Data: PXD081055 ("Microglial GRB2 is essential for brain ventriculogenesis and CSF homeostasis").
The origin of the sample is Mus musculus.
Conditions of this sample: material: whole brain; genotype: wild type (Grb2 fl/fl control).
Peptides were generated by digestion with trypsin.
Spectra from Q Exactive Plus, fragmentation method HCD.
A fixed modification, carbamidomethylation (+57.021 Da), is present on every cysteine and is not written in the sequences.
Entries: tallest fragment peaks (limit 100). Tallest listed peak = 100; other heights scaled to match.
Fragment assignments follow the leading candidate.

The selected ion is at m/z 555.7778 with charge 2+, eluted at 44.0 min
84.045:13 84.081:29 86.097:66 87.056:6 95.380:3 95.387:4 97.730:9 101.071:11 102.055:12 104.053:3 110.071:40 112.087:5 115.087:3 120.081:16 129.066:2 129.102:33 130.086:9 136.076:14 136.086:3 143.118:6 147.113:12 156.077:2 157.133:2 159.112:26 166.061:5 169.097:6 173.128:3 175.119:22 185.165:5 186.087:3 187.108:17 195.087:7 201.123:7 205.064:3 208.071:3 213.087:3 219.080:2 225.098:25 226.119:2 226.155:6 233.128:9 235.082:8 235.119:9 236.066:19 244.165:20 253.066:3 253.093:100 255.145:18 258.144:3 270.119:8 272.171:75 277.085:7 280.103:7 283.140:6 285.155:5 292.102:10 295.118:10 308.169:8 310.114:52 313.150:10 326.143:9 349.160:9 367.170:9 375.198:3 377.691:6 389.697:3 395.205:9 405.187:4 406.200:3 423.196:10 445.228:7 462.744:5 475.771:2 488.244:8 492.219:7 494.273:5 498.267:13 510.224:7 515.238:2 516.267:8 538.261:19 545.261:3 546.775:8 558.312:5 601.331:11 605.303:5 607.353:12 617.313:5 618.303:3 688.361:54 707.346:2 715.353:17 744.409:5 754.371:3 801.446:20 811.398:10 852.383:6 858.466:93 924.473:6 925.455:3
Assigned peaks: 175.119 -> y1 +R, 272.171 -> y2 +P, 488.244 -> y4 +SE, 601.331 -> y5 +L, 688.361 -> y6 +S, 801.446 -> y7 +I, 858.466 -> y8 +G, 498.267 -> y9 2+ +H, 253.093 -> b2 +DH, 310.114 -> b3 +G, 423.196 -> b4 +I, 255.145 -> y2-NH3, 235.082 -> b2-H2O, 292.102 -> b3-H2O, 405.187 -> b4-H2O, 492.219 -> b5-H2O, 605.303 -> b6-H2O, 225.098 -> a2, 395.205 -> a4, 546.775 -> p-H2O 2+, 173.128 -> internal IS-CO, 195.087 -> internal HG, 201.123 -> internal IS, 258.144 -> internal GIS, 308.169 -> internal HGI, 84.045 -> imm(E-H2O), 86.097 -> imm(L/I), 102.055 -> imm(E), 110.071 -> imm(H), 112.087 -> imm(R-NH3)
Assignment: DHGISLSEPR [90%]
Molecular formula: C46H75N15O17
Theoretical neutral mass: 1109.5465 Da
Matched intensity: 57%
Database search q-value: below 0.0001
Protein: Protein PRRC2C (Prrc2c, Q3TLH4)
Location: 771-780
Protein's organism: Mus musculus
Neutral mass: 1109.541 Da
Order taken from the database: S7-E8
Likely also present: SVIGHLHPHGG/2 at m/z 555.79, with 187.108 -> b2, 270.119 -> y3, 367.170 -> y4, 494.273 -> b5, 607.353 -> b6, 617.313 -> y6, 744.409 -> b7, 754.371 -> y7, 811.398 -> y8, 924.473 -> y9